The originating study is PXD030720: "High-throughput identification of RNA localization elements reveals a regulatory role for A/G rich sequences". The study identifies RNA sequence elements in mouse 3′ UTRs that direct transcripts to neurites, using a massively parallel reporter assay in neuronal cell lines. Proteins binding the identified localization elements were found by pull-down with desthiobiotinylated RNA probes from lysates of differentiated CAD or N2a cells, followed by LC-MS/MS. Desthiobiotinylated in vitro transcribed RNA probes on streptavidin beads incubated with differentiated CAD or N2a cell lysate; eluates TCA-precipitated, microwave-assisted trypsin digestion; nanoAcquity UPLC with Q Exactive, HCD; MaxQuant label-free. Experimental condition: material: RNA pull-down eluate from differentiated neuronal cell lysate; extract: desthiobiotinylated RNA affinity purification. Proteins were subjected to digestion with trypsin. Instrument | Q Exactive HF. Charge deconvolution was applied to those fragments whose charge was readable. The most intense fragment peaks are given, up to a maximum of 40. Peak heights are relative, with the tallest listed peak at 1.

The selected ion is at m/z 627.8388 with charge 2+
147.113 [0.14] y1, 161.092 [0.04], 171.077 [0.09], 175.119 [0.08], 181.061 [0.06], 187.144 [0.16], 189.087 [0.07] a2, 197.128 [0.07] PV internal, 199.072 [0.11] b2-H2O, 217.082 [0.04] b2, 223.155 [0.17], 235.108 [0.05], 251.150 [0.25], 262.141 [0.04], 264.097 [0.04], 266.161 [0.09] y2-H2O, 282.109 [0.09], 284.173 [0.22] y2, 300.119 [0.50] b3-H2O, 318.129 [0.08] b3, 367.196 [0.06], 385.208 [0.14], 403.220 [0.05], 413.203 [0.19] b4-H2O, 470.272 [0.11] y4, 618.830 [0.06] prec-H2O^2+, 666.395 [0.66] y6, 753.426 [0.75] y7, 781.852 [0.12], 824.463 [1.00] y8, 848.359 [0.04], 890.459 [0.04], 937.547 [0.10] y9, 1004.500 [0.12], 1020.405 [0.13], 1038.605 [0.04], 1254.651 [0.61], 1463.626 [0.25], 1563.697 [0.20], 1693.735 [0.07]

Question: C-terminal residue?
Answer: Lysine, written K.

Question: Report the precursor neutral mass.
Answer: First m/z − 1.00728, then × 2: 1253.663 Da.

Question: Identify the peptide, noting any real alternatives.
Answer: {"ESTIASPVSVHK": "confident"}

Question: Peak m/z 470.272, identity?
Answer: At m/z 470.272 the ion is y4, which denotes the last 4 residues (SVHK), charge 1+.

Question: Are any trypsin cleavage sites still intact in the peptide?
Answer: No missed cleavages.

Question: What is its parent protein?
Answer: RNA-binding protein 28 (Rbm28, Q8CGC6), residues 247 to 258.